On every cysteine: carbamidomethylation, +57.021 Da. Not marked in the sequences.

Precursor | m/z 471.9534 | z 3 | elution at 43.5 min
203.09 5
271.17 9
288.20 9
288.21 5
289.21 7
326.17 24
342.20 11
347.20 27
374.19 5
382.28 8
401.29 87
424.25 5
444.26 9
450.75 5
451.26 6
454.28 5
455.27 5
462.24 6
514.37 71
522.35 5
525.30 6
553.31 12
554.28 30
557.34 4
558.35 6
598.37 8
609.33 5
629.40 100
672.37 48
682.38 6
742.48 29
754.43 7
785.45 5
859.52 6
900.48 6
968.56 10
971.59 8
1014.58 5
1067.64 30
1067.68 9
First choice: FAKPLDLDLLLR
P(correct): 0.99
Modifications: none | Calculated mass: 1412.8391 Da | Bond coverage: 9 of 11 | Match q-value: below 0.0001 | Taxon: Caulobacter vibrioides | Measured neutral mass: 1412.838 Da
Interpreted peaks:
  271.17 y2-NH3
  288.20 y2
  326.17 internal PLD
  342.20 internal LDL
  347.20 b3
  401.29 y3
  444.26 b4
  450.75 b8^2+
  514.37 y4
  554.28 internal PLDLD
  557.34 b5
  598.37 y10^2+
  629.40 y5
  672.37 b6
  742.48 y6
  785.45 b7
  900.48 b8
  1067.64 y9

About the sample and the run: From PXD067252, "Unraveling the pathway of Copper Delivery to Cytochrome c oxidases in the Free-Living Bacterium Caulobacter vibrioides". Sample species: Caulobacter vibrioides NA1000. Sample details: strain: NA1000; material: whole cells. Digestion of the proteins employed trypsin. Instrument for these spectra: timsTOF Pro.